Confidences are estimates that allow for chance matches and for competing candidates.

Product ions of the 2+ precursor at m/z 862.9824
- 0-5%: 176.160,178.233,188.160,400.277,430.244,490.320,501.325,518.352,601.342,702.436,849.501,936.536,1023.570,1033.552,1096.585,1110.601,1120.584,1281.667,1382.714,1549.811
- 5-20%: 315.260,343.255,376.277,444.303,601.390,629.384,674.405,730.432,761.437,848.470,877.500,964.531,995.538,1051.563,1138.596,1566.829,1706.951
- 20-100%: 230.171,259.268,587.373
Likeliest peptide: (tmt)-LTGQTFSSSPNK(tmt), probability 99%
Modified residues: a TMT 6/10/11-plex tag on the N-terminus and a TMT 6/10/11-plex tag on K12 | Chemical formula: C70[13C]8H127N17[15N]2O24 | Calculated mass: 1723.9510 Da | Explained intensity: 63% | Taxon: Bacillus subtilis
Interpreted peaks:
| m/z | ion |
|---|---|
| 230.171 | whole tag |
| 315.260 | a1 |
| 343.255 | b1 |
| 376.277 | y1 |
| 444.303 | b2 |
| 490.320 | y2 |
| 501.325 | b3 |
| 587.373 | y3 |
| 601.390 | a4 |
| 629.384 | b4 |
| 674.405 | y4 |
| 702.436 | a5 |
| 730.432 | b5 |
| 761.437 | y5 |
| 848.470 | y6 |
| 849.501 | a6 |
| 877.500 | b6 |
| 936.536 | a7 |
| 964.531 | b7 |
| 995.538 | y7 |
| 1023.570 | a8 |
| 1033.552 | b8-H2O |
| 1051.563 | b8 |
| 1096.585 | y8 |
| 1110.601 | a9 |
| 1120.584 | b9-H2O |
| 1138.596 | b9 |
| 1281.667 | y10 |
| 1382.714 | y11 |

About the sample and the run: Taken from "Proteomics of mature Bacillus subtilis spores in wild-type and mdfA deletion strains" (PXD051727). The sample analysed here came from Bacillus subtilis PY79. Sample conditions: strain: PY79; material: mature spores; extract: high pH reversed-phase peptide fraction; fraction: 6. Proteins were proteolysed with trypsin. The instrument used was Orbitrap Fusion.